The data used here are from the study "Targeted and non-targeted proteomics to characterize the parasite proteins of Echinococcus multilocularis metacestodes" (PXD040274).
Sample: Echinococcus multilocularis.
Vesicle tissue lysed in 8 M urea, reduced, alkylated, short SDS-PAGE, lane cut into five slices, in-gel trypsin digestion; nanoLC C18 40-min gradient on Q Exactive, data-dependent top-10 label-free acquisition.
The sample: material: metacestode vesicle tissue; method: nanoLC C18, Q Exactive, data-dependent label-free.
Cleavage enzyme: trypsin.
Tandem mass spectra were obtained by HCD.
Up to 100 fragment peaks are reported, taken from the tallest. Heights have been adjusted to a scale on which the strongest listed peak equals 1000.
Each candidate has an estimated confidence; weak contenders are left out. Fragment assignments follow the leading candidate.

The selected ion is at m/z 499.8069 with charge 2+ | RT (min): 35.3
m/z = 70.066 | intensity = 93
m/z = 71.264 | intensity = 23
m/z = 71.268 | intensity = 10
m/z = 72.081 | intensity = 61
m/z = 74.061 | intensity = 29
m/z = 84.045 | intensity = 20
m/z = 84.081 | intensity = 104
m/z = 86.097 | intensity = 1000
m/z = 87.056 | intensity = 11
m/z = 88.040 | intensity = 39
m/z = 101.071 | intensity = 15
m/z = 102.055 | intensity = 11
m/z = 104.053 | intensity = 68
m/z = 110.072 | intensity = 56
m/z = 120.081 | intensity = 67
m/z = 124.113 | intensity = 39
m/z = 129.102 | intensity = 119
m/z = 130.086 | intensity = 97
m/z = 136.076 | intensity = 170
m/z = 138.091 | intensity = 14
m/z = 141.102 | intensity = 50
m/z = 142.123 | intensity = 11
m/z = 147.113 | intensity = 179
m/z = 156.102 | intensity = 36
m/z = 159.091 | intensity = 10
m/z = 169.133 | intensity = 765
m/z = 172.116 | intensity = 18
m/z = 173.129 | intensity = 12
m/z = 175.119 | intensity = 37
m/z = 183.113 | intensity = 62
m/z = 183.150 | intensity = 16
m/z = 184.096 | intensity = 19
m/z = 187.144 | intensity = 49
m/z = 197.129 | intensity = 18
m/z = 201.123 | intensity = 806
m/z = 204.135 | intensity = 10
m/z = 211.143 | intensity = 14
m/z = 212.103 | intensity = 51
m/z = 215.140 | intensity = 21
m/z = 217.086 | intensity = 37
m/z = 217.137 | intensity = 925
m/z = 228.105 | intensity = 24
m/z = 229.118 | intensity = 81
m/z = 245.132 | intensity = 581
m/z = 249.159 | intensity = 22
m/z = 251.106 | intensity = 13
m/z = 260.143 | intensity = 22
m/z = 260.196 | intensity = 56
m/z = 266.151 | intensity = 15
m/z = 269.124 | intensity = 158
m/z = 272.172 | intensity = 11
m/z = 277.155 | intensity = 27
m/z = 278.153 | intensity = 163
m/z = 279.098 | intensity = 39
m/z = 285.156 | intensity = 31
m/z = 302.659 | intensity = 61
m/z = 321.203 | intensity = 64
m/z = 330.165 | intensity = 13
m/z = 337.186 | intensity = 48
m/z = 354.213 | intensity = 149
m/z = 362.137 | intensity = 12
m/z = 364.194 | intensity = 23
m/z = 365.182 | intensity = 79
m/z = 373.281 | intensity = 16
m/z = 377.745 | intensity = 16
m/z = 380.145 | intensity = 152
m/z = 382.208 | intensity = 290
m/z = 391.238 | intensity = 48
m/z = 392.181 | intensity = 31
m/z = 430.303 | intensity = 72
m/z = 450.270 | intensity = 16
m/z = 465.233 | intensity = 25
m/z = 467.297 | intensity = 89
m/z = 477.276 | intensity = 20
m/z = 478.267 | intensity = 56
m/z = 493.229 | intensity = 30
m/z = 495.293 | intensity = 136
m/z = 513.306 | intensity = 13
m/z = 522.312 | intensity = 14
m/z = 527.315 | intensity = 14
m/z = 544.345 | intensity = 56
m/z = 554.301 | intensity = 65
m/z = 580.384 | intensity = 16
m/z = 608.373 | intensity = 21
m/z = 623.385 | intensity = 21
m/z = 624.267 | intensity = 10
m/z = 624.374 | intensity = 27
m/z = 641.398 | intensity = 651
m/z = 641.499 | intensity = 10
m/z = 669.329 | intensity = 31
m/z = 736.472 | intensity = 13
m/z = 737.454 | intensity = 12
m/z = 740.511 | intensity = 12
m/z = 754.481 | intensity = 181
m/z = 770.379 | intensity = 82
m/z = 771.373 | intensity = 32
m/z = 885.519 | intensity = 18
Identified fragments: 147.113 y1 +K, 260.196 y2 +I, 373.281 y3 +L, 430.303 y4 +G, 544.345 y5 +N, 641.398 y6 +P, 321.203 y6^2, 754.481 y7 +I, 377.745 y7^2, 885.519 y8 +M, 245.132 b2 +LM, 129.102 y1-H2O, 130.086 y1-NH3, 527.315 y5-NH3, 624.374 y6-NH3, 737.454 y7-NH3, 217.137 a2, 183.150 internal IP-CO, 211.143 internal IP, 212.103 internal PN, 269.124 internal PNG, 285.156 internal NGL, 382.208 internal IPNG, 495.293 internal PNGLI, 70.066 immonium P, 84.081 immonium K-NH3, 86.097 immonium L/I, 87.056 immonium N, 104.053 immonium M
Peptide: LMIPNGLIK
P(correct): 99%
Molecular formula: C46H83N11O11S | Precursor error: -0.2 ppm | Residues the ladder does not order: none